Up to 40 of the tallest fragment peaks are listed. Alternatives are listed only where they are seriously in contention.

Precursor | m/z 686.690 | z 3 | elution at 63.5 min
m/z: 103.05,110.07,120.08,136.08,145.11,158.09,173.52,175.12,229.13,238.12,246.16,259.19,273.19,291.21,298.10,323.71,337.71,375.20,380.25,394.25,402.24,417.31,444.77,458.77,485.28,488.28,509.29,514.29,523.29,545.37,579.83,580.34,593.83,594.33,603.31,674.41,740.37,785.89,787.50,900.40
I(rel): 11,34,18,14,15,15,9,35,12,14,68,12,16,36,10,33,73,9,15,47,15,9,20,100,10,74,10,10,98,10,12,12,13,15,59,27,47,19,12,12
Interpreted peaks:
175.12 y1 +R
246.16 y2 +A
375.20 y3 +E
488.28 y4 +L
603.31 y5 +D
740.37 y6 +H
900.40 y7 +C[Carbamidomethyl]
417.31 b1 +[iTRAQ4plex]-K[iTRAQ4plex]
545.37 b2 +Q
273.19 b2²⁺
674.41 b3 +E
337.71 b3²⁺
787.50 b4 +L
394.25 b4²⁺
458.77 b5²⁺ +E
523.29 b6²⁺ +E
579.83 b7²⁺ +I
785.89 b10²⁺ +C[Carbamidomethyl]HD
158.09 y1-NH3
229.13 y2-NH3
514.29 b6-H2O²⁺
298.10 int. C[Carbamidomethyl]H
110.07 Imm-H
145.11 cleaved tag
580.34 b7²⁺ isotope
Putative peptide: [iTRAQ4plex]-K[iTRAQ4plex]QELEEIC[Carbamidomethyl]HDLEAR
ID confidence: very high, 99%
Monoisotopic mass: 2057.0455 Da | Matched intensity: 77% | Bonds covered: 13 of 13 | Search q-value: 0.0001

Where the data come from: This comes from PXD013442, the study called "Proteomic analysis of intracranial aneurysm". Source organism: Homo sapiens. The study examines the proteomic basis of intracranial aneurysm formation, rupture and subsequent cerebral vasospasm. Pooled brain vessel tissue and serum from three patient subgroups with intracranial aneurysm and a control group without cerebrovascular disorder were compared by iTRAQ labelling, with each run holding all four groups. The proteins underwent trypsin digestion. Spectra from LTQ Orbitrap, fragmentation method HCD.